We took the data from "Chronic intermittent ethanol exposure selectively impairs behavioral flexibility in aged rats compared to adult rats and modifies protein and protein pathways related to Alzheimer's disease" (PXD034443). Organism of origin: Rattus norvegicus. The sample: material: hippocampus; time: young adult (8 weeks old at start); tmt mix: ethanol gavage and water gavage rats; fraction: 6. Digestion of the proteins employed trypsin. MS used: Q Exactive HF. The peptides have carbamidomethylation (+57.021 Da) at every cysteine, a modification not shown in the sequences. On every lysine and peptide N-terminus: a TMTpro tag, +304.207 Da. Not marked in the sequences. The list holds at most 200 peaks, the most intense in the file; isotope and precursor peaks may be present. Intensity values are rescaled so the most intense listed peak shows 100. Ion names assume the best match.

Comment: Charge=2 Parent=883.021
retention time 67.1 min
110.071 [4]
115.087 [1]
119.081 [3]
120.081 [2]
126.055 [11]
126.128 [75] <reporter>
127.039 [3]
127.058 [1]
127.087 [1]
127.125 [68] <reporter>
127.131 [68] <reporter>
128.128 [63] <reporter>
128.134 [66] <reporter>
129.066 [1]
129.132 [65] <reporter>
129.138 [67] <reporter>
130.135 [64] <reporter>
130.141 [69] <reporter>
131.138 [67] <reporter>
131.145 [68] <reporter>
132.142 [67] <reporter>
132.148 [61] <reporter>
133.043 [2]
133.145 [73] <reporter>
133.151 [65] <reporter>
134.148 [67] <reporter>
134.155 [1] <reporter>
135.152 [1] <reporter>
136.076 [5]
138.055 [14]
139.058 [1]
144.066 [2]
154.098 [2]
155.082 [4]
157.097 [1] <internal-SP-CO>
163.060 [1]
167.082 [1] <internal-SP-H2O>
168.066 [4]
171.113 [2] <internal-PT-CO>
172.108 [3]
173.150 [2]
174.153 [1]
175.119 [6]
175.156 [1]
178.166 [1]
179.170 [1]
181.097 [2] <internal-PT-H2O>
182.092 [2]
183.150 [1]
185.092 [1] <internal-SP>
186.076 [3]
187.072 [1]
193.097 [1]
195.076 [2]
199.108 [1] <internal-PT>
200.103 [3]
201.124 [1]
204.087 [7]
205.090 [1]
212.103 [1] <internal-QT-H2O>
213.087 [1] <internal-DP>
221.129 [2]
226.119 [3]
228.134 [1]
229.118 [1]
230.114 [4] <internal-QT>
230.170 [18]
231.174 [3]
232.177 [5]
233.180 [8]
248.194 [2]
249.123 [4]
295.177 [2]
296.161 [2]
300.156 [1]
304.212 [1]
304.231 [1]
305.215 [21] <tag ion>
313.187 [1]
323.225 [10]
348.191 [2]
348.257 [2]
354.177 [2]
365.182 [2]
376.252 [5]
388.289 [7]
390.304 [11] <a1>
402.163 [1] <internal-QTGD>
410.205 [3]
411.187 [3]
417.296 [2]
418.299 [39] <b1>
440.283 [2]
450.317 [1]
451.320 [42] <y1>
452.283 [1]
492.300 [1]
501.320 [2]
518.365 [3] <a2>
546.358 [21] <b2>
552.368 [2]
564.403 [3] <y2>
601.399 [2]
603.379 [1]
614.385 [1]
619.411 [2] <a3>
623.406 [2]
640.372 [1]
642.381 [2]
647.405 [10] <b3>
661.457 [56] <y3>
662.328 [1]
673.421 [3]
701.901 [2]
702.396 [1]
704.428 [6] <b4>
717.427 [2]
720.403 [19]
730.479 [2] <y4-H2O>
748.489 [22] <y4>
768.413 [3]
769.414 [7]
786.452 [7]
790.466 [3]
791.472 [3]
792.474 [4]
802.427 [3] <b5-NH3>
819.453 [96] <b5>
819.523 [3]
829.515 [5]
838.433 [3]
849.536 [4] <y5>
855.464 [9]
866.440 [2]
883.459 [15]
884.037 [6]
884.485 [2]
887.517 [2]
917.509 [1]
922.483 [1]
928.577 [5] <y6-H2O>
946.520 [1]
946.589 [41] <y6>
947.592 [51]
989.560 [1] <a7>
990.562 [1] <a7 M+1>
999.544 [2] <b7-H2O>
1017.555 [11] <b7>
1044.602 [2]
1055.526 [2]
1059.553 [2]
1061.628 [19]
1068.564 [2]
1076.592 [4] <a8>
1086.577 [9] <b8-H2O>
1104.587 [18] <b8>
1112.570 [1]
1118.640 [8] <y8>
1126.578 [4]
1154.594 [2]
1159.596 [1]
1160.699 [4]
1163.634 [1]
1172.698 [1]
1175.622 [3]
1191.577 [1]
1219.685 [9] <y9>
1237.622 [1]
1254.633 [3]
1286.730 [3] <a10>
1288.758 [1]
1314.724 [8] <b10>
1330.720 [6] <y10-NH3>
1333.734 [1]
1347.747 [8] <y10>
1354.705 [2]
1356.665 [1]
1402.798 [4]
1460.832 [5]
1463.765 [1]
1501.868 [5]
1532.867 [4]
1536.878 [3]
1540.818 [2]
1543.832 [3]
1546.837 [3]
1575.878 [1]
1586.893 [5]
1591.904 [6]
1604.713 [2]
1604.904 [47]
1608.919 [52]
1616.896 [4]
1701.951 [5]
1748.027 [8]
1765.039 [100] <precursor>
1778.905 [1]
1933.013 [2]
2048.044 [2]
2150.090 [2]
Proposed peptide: LQTGDPTSPIK
Confidence: almost certain, 99%
Also possible: -
PTMs: only the fixed ones
Chemical formula: C66[13C]14H135N15[15N]4O24
Calculated mass: 1764.0278 Da
Intensity explained: 74%
Backbone bonds with an ion: 10 of 10
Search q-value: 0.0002
Protein match: RCG42525 (Mtus2, A6K190)
Position in protein: 322-332
Taxon: Rattus norvegicus
Precursor neutral mass: 1764.027 Da
Order taken from the database: none